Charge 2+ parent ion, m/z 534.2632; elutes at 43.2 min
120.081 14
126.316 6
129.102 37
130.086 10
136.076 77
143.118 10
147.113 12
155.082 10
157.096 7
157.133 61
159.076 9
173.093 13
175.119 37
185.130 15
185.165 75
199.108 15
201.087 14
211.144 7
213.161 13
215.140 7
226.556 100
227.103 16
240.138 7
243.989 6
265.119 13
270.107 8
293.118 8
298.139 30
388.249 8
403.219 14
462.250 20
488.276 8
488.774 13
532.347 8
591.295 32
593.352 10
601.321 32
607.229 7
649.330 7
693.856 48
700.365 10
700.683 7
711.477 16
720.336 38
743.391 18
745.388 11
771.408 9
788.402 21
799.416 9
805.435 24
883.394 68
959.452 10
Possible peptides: {"ALYEEMGVR": "very high, 99%"}
Modifications: none | Molecular formula: C46H74N12O15S | Theoretical neutral mass: 1066.5117 Da | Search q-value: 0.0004 | Protein match: (2E,6E)-farnesyl diphosphate synthase (FOMPIDRAFT_1015216, S8FWU0) | Protein positions: 306-314
Ions assigned:
120.081 14 none
126.316 6 none
129.102 37 none
130.086 10 none
136.076 77 imm(Y)
143.118 10 none
147.113 12 none
155.082 10 none
157.096 7 none
157.133 61 a_2
159.076 9 none
173.093 13 none
175.119 37 y_1
185.130 15 b_2
185.165 75 none
199.108 15 none
201.087 14 none
211.144 7 none
213.161 13 none
215.140 7 none
226.556 100 none
227.103 16 none
240.138 7 none
243.989 6 none
265.119 13 none
270.107 8 none
293.118 8 none
298.139 30 none
388.249 8 none
403.219 14 none
462.250 20 y_4
488.276 8 none
488.774 13 none
532.347 8 none
591.295 32 y_5
593.352 10 none
601.321 32 none
607.229 7 none
649.330 7 none
693.856 48 none
700.365 10 none
700.683 7 none
711.477 16 none
720.336 38 y_6
743.391 18 none
745.388 11 none
771.408 9 none
788.402 21 none
799.416 9 none
805.435 24 none
883.394 68 y_7
959.452 10 none

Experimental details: Species sampled: Fomitopsis pinicola. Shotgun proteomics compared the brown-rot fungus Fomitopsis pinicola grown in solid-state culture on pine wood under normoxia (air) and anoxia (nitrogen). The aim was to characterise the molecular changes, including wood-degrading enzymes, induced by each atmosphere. The proteins were cleaved with trypsin. Data were collected on Orbitrap Exploris 480.